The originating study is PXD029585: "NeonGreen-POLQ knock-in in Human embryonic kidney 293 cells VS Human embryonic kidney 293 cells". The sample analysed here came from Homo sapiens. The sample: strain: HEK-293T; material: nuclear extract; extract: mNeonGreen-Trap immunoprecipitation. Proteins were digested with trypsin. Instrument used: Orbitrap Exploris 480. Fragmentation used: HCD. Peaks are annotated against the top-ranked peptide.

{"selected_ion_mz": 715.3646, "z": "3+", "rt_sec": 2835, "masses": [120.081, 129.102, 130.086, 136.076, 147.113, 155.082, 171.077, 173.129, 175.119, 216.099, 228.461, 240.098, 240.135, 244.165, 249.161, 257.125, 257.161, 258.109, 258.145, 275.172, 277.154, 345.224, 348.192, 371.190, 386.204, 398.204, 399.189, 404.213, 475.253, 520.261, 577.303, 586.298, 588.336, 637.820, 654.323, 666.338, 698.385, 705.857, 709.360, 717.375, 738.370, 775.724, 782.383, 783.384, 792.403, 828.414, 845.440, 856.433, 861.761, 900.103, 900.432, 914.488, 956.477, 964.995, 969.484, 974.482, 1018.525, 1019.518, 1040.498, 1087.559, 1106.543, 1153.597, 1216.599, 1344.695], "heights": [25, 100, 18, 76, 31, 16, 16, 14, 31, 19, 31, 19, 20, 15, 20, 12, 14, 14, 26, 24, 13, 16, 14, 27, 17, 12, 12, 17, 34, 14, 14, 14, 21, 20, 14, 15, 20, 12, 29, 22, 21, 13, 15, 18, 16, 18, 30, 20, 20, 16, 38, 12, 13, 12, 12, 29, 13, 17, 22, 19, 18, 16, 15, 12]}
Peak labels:
147.113 y(1)
275.172 y(2)
404.213 y(3)
475.253 y(4)
588.336 y(5)
717.375 y(6)
845.440 y(7)
974.482 y(8)
1087.559 y(9)
1216.599 y(10)
1344.695 y(11)
964.995 y(16)++
216.099 b(2)
129.102 y(1)-H2O
130.086 y(1)-NH3
257.161 y(2)-H2O
258.145 y(2)-NH3
386.204 y(3)-H2O
828.414 y(7)-NH3
956.477 y(8)-H2O
792.403 y(13)-NH3++
856.433 y(14)-NH3++
398.204 b(4)-H2O
399.189 b(4)-NH3
654.323 b(6)-H2O
782.383 b(7)-H2O
1040.498 b(9)-NH3
520.261 b(9)-H2O++
1153.597 b(10)-NH3
577.303 b(10)-NH3++
705.857 b(12)-NH3++
709.360 parent-H2O+++
240.098 internal EQ-H2O
257.125 internal QQ
258.109 internal EQ
371.190 internal LEQ
Possible peptides:
  QSSLQQQKELEQELAEQK [99%]
PTMs: none
Theoretical neutral mass: 2143.0757 Da
Precursor mass error: -1.7 ppm
From protein: Nesprin-1 (SYNE1, Q8NF91)
Position in protein: 6228-6245
Measured neutral mass: 2143.072 Da